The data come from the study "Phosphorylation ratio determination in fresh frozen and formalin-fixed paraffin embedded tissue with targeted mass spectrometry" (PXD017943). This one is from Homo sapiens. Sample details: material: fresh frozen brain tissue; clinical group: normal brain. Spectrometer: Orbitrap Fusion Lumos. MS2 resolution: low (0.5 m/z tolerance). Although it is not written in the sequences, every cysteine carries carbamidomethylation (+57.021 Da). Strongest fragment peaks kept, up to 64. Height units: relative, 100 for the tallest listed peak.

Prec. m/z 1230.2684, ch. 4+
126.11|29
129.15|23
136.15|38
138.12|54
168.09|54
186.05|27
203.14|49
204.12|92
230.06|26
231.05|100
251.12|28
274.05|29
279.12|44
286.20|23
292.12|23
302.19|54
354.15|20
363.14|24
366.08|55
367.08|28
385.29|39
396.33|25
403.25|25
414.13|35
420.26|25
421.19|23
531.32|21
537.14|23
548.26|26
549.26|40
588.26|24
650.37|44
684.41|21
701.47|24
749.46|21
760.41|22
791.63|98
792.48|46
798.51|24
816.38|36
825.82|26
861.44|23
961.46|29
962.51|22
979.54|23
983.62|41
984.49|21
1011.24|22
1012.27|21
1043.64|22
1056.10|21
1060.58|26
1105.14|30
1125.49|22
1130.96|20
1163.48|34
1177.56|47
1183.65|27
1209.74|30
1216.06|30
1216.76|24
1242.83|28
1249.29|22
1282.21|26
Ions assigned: none
First choice: none found